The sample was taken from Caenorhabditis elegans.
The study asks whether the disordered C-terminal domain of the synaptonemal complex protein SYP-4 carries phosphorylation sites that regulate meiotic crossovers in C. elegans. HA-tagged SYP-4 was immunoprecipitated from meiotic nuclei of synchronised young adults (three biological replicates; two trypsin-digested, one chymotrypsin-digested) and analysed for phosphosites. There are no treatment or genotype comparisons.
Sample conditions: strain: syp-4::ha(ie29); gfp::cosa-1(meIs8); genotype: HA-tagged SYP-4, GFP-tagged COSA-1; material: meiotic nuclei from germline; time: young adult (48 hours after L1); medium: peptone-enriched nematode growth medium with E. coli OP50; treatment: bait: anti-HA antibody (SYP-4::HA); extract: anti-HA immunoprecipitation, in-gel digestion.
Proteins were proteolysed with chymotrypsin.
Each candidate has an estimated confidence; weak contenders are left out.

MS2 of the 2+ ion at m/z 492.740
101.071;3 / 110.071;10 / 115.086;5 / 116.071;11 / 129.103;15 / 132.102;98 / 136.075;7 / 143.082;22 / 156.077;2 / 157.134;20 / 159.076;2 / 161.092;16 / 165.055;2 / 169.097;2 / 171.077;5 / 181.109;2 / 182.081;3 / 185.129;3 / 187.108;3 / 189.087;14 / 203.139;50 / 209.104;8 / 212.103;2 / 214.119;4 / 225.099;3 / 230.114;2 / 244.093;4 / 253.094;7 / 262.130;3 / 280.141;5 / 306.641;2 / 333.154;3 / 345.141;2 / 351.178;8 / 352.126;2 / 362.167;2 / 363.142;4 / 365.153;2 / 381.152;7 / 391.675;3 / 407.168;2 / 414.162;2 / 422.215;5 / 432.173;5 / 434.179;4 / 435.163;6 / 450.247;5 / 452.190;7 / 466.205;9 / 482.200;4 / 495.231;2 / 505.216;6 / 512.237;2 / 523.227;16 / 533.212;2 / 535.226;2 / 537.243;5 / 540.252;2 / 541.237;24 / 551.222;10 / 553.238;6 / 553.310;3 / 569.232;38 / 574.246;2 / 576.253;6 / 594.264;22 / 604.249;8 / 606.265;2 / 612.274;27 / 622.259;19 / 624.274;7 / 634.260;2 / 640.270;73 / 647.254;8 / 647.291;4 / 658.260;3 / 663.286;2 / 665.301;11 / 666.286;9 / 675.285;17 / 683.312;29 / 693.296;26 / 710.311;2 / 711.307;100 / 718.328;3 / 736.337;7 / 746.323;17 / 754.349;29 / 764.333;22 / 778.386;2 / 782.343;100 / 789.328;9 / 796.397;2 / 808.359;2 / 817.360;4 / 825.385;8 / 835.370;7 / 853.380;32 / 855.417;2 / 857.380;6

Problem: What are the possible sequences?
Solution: {"STQDHAAAAI": "99%"}

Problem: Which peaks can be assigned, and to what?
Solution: immonium Q 101.071, immonium H 110.071, internal-AA-CO 115.086, y1 132.102, internal-AA 143.082, a2 161.092, b2-H2O 171.077, internal-HA-CO 181.109, y2-H2O 185.129, b2 189.087, y2 203.139, internal-HA 209.104, internal-TQ-H2O 212.103, internal-AAA 214.119, internal-DH-CO 225.099, internal-TQ 230.114, internal-QD 244.093, internal-DH 253.094, internal-HAA 280.141, internal-TQD 345.141, internal-HAAA 351.178, internal-QDH 381.152, b8^2 391.675, b4-H2O 414.162, b4 432.173, internal-QDHA 452.190, internal-TQDH 482.200, a5 541.237, b5-H2O 551.222, y6 553.310, b5 569.232, a6 612.274, b6-H2O 622.259, b6 640.270, a7 683.312, b7-H2O 693.296, b7 711.307, a8 754.349, b8-H2O 764.333, y8-H2O 778.386, b8 782.343, y8 796.397, a9 825.385, b9-H2O 835.370, b9 853.380

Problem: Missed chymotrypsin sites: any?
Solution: No missed sites.